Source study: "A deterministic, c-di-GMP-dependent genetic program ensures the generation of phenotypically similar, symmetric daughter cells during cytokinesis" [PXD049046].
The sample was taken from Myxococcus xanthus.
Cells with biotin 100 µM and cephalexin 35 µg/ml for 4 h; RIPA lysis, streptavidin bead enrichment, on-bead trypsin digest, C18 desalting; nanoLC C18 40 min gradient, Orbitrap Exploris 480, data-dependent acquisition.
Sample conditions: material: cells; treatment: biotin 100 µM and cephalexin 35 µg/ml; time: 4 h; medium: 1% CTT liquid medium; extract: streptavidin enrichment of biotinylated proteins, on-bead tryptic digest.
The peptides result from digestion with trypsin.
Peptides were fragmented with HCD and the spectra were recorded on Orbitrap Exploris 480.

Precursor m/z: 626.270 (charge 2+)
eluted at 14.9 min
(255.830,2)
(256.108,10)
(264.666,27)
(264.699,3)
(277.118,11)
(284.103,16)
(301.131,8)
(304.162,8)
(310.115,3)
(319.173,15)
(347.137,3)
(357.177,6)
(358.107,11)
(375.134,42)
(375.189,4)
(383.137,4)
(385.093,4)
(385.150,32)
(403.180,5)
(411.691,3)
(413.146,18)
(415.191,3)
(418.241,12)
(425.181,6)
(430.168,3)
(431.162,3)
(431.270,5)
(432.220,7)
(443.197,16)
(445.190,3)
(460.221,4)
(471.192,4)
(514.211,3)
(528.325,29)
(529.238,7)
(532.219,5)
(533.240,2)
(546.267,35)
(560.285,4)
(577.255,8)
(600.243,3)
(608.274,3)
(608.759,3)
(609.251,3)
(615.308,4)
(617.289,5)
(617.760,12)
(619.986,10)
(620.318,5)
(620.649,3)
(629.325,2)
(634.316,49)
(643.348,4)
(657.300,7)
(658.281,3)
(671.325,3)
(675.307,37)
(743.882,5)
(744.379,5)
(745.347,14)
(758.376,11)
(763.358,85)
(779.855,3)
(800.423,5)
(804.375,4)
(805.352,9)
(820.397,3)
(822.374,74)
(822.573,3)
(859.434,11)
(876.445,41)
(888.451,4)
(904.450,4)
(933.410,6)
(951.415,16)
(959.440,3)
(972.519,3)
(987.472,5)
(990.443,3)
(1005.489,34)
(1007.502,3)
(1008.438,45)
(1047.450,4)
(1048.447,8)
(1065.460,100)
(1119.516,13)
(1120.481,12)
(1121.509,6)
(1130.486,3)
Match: WGGEFENQER
Probability correct: 90%
Elemental formula: C54H74N16O19
Monoisotopic mass: 1250.5316 Da
Bond coverage: 8 of 9
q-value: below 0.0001
Residues whose order the peaks leave open: E9-R10
Identified fragments: [(301.13, "b3"), (304.16, "y2"), (403.18, "y6-NH3 2+"), (411.69, "y6 2+"), (415.19, "y3-NH3"), (430.17, "b4"), (432.22, "y3"), (529.24, "y4-NH3"), (546.27, "y4"), (617.76, "p-NH3 2+"), (657.30, "y5-H2O"), (658.28, "y5-NH3"), (675.31, "y5"), (805.35, "y6-NH3"), (822.37, "y6"), (933.41, "y7-H2O"), (951.42, "y7"), (1008.44, "y8"), (1047.45, "y9-H2O"), (1065.46, "y9")]